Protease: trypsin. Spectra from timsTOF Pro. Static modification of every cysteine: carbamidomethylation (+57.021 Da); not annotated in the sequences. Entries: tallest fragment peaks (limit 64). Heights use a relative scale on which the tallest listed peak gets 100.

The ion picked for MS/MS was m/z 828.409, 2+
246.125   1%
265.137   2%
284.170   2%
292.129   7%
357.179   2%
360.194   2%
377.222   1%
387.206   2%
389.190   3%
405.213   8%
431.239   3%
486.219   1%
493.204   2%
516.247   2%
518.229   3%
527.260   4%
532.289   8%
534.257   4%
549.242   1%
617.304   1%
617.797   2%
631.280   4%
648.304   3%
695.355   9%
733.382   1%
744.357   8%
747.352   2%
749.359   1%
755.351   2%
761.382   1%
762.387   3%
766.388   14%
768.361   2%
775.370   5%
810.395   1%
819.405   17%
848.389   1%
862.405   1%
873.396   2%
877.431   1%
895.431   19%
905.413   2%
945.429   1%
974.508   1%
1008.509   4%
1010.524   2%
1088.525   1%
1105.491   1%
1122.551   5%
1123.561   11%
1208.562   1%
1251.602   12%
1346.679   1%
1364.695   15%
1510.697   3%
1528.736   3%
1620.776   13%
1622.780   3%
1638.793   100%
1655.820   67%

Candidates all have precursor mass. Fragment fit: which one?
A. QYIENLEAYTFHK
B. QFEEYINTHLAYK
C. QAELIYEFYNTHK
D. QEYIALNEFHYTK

Selected: A, QYIENLEAYTFHK. The number of matched b and y ions is 16 for A, 1 for B, 2 for C and 4 for D.

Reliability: 0.99
Peaks accounted for: y2 = 284.170, b2 = 292.129, internal-IEN = 357.179, a3 = 377.222, b3-H2O = 387.206, b3 = 405.213, y3 = 431.239, internal-ENLE = 486.219, b4-H2O = 516.247, y4 = 532.289, b4 = 534.257, internal-YTFH = 549.242, y10-H2O^2 = 617.304, y10-NH3^2 = 617.797, b5-NH3 = 631.280, b5 = 648.304, y5 = 695.355, b6-NH3 = 744.357, y6-NH3 = 749.359, b12^2 = 755.351, b6 = 761.382, y6 = 766.388, prec-H2O^2 = 819.405, b7-NH3 = 873.396, y7-H2O = 877.431, y7 = 895.431, y8 = 1008.509, y9 = 1122.551, b10-NH3 = 1208.562, y10 = 1251.602, y11-H2O = 1346.679, y11 = 1364.695, y12-NH3 = 1510.697